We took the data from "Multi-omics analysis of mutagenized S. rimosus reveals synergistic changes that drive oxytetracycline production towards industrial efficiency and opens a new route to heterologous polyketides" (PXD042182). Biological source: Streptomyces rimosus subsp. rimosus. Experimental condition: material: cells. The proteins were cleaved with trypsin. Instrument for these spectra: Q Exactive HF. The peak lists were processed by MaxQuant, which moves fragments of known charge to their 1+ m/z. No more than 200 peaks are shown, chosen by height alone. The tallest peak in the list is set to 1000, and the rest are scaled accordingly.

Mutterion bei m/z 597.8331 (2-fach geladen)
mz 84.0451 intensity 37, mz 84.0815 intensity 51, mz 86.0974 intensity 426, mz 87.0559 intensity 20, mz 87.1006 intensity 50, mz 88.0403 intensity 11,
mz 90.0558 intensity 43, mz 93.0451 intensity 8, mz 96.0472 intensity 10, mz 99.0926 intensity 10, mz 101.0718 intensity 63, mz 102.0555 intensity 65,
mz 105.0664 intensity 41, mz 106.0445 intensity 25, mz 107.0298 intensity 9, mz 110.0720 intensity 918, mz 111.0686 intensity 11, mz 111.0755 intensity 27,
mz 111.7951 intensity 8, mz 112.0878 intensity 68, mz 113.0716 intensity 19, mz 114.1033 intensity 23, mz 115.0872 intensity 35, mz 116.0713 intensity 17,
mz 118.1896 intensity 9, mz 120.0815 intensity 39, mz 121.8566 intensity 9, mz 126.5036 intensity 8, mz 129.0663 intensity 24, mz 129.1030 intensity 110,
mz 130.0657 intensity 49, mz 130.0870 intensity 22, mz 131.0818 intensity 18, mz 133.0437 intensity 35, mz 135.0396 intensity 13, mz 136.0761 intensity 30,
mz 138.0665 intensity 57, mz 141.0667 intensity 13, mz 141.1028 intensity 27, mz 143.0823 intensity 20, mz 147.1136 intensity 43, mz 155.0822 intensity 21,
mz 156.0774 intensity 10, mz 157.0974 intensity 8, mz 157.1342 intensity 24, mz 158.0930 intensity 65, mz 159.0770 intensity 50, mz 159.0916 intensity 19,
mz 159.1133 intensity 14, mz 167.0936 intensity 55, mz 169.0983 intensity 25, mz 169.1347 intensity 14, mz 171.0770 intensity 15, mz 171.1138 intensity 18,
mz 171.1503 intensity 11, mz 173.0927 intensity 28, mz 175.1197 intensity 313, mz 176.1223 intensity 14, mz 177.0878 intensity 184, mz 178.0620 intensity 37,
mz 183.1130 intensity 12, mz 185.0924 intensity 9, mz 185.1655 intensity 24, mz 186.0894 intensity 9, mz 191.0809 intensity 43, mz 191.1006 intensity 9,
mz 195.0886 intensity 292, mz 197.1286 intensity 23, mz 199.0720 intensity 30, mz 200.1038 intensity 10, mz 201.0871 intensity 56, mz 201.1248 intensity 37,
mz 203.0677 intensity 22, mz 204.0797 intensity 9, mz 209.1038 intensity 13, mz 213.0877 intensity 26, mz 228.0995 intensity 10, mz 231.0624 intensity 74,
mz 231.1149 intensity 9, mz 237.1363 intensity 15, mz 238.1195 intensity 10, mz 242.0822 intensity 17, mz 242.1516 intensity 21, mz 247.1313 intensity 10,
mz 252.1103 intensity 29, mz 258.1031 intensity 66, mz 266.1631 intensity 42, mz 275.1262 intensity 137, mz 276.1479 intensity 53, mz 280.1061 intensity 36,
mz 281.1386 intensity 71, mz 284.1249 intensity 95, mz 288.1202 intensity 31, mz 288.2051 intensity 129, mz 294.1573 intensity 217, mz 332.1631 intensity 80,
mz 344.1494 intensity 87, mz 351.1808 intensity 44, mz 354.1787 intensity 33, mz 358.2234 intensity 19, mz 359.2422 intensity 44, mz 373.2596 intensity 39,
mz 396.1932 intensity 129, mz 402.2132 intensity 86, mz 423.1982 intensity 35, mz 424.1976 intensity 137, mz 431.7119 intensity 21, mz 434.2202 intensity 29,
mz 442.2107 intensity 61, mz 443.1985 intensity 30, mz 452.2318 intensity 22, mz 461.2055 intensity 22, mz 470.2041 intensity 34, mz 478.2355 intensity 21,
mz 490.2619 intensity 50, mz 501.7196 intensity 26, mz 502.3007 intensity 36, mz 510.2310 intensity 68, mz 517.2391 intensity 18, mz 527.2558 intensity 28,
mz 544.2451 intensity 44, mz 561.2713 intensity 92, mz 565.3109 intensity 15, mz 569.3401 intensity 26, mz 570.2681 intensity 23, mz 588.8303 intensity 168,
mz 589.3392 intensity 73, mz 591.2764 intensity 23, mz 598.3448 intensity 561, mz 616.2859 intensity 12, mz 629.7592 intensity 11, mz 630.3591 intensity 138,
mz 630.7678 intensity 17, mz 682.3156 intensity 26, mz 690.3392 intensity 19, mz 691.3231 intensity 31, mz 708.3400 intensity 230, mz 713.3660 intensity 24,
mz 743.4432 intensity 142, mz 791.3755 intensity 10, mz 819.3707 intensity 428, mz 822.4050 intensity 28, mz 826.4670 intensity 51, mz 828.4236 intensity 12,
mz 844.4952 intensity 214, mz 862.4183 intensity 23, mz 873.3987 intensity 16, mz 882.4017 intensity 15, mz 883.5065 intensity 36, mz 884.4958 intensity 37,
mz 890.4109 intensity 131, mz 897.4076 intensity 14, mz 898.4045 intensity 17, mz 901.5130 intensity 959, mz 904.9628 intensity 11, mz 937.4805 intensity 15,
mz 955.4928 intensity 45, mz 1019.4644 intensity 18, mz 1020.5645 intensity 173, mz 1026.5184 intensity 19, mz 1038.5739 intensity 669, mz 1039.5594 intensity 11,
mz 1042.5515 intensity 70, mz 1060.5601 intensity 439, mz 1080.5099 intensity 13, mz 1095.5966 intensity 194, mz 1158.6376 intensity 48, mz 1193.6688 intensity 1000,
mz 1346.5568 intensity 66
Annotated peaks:
175.12,y1 +R
373.26,y3 +VV
502.30,y4 +E
630.36,y5 +Q
743.44,y6 +I
844.50,y7 +T
901.51,y8 +G
1038.57,y9 +H
1095.60,y10 +G
157.10,b2 +VG
294.16,b3 +H
351.18,b4 +G
452.23,b5 +T
565.31,b6 +I
158.09,y1-NH3
883.51,y8-H2O
884.50,y8-NH3
276.15,b3-H2O
434.22,b5-H2O
129.10,a2
266.16,a3
588.83,p-H2O^2
131.08,internal GT-CO
141.07,internal GT-H2O
159.08,internal GT
167.09,internal GH-CO
195.09,internal GH
242.15,internal IQ
252.11,internal GHG
84.05,immonium E-H2O
86.10,immonium L/I
101.07,immonium Q
102.06,immonium E
110.07,immonium H
112.09,immonium R-NH3
87.10,immonium L/I+i
111.08,immonium H+i
176.12,y1+i
Putative IDs: {"VGHGTIQEVVR": "99%"}
Molecular formula: C51H87N17O16
Intensity explained: 45%
Backbone bonds with an ion: 9 of 10
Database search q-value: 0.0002
Source protein: Isoleucine--tRNA ligase (ileS, A0ABY3Z8U7)
Protein positions: 636-646
Species: Streptomyces rimosus
Observed mass: 1193.652 Da